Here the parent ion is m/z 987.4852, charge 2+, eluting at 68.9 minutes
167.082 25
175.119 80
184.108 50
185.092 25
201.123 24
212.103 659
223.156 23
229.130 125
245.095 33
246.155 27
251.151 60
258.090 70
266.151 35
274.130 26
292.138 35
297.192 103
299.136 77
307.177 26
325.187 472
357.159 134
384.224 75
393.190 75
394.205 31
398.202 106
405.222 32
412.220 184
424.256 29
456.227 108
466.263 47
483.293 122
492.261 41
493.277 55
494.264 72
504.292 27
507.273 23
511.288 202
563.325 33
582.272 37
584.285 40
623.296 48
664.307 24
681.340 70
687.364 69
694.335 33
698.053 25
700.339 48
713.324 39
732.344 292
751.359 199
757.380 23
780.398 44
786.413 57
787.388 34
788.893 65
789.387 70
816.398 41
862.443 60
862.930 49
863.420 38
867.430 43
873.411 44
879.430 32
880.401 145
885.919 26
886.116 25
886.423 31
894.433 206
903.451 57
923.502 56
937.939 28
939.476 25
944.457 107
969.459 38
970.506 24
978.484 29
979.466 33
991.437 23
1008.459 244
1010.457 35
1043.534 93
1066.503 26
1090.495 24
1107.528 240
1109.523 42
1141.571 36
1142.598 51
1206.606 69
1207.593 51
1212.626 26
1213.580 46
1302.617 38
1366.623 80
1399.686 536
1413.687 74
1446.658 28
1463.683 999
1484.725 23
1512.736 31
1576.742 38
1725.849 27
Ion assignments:
- internal-SP-H2O, 167.082
- y1, 175.119
- internal-PN-CO, 184.108
- internal-SP, 185.092
- internal-PN, 212.103
- y2-NH3, 229.130
- y2, 246.155
- internal-PC[Carbamidomethyl], 258.090
- b3-H2O, 266.151
- internal-SPN, 299.136
- internal-PNL, 325.187
- internal-PC[Carbamidomethyl]V, 357.159
- y3, 393.190
- b4, 398.202
- internal-SPNL, 412.220
- internal-PC[Carbamidomethyl]VV, 456.227
- a5, 483.293
- y4, 492.261
- b5-H2O, 493.277
- b5-NH3, 494.264
- b5, 511.288
- internal-PNLPC[Carbamidomethyl], 582.272
- internal-PC[Carbamidomethyl]VVQ, 584.285
- y5, 623.296
- internal-PNLPC[Carbamidomethyl]V, 681.340
- y7-CH4SO, 687.364
- y6, 694.335
- y13-CH4SO(2+), 700.339
- internal-PC[Carbamidomethyl]VVQE, 713.324
- y13(2+), 732.344
- y7, 751.359
- y14(2+), 788.893
- y8-CH4SO, 816.398
- b8, 867.430
- y8, 880.401
- y16-NH3(2+), 885.919
- y16-NH3(2+) isotope, 886.423
- y16(2+), 894.433
- y17(2+), 937.939
- y9-CH4SO, 944.457
- prec-H2O(2+), 978.484
- y9-NH3, 991.437
- y9, 1008.459
- y10-CH4SO, 1043.534
- y10-NH3, 1090.495
- y10, 1107.528
- y11-CH4SO, 1142.598
- y11, 1206.606
- y12, 1366.623
- y13-CH4SO, 1399.686
- y13-NH3, 1446.658
- y13, 1463.683
- y14, 1576.742
Candidate: VSPNLPC[Carbamidomethyl]VVQEGAMVM[Oxidation]AR (near certain)
Modified residues: carbamidomethylation on C7 and oxidation on M16 | Formula: C82H140N24O26S3 | Mass error: +1.3 ppm | Share of listed intensity explained: 79% | Backbone bonds with an ion: 16 of 17 | Source protein: Pyrroline-5-carboxylate reductase 3 (Pycr3, Q9DCC4) | Protein positions: 123-140 | Taxon: Mus musculus

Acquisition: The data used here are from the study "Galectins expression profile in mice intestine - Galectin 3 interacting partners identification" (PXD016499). The sample was sourced from Mus musculus. The sample: strain: C57BL/6; material: jejunum enterocytes. Proteolytic enzyme: trypsin. Fragment ions were generated by HCD.